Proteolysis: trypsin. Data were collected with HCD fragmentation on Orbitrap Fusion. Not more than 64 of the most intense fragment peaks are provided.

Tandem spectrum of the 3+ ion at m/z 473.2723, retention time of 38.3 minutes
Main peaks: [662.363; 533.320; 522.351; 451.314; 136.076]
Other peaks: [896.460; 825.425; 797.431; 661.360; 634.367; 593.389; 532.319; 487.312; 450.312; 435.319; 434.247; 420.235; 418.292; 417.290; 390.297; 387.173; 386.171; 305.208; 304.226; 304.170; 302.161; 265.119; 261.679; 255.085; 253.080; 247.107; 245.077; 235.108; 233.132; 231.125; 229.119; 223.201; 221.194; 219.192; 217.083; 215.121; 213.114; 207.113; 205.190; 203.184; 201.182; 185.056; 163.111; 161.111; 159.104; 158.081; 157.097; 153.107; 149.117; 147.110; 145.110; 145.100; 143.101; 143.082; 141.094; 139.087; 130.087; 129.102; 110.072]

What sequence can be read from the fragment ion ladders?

Precursor m/z 473.2723 at 3+ works out to 1416.795 Da neutral mass.

y series, read from the C-terminus, starting from water plus a proton (19.018):
y1 451.314: +432.296 = K(+304.21)
y2 522.351: +71.037 = A
y3 593.389: +71.038 = A
Last y -> MH+ (whole peptide): 824.41 = a gap, not read here

For the b series, read from the N-terminus and start from a proton (1.007):
b1 418.292: +417.285 = L/I with the terminal +304.21
b2 533.320: +115.028 = D
b3 662.363: +129.043 = E
b4 825.425: +163.062 = Y
b5 896.460: +71.035 = A
The gap from the last b ion to the whole peptide (MH+, less water) is 503.33, which corresponds to tentatively A + K(+304.21), order unknown

The match is the peptide [iTRAQ8plex]-LDEYAAK[iTRAQ8plex]. Its calculated mass is 1416.807 Da. The steps do not tell L from I, so the letters chosen there are not shown by the ladders.

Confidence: secure
Peak assignments: {"451.314": "y1 +K[iTRAQ8plex]", "522.351": "y2 +A", "261.679": "y2(2+)", "593.389": "y3 +A", "418.292": "b1 +[iTRAQ8plex]-L", "533.320": "b2 +D", "662.363": "b3 +E", "825.425": "b4 +Y", "896.460": "b5 +A", "434.247": "y5-H2O(2+)", "390.297": "a1", "634.367": "a3", "797.431": "a4", "207.113": "YA-CO internal", "235.108": "YA internal", "245.077": "DE internal", "136.076": "Imm-Y", "305.208": "tag ion"}